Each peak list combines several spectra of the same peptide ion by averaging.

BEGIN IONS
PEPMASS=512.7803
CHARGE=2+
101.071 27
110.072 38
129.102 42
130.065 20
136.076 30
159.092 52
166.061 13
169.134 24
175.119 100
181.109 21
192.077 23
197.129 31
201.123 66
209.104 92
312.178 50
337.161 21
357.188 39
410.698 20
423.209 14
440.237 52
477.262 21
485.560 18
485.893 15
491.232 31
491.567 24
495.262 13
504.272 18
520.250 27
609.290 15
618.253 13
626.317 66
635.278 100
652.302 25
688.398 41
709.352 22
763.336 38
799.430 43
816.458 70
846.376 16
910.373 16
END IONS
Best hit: AHQALLTDR
Reliability: high, 99%
PTMs: none; Chemical formula: C43H73N15O14; Calculated monoisotopic mass: 1023.5461 Da; Share of listed intensity explained: 35%; Protein: Uncharacterized oxidoreductase YeiQ (yeiQ, P33029); Position in protein: 38-46; Taxon: Escherichia coli; Residues the ladder does not order: A4-L5, L6-D8
Ion assignments:
101.071 → imm(Q)
110.072 → imm(H)
175.119 → y1
181.109 → a2
209.104 → b2
337.161 → b3
477.262 → y8^2
504.272 → y4
688.398 → y6
799.430 → y7-NH3
816.458 → y7

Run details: This sample is of Escherichia coli origin. Spectra were acquired by HCD fragmentation.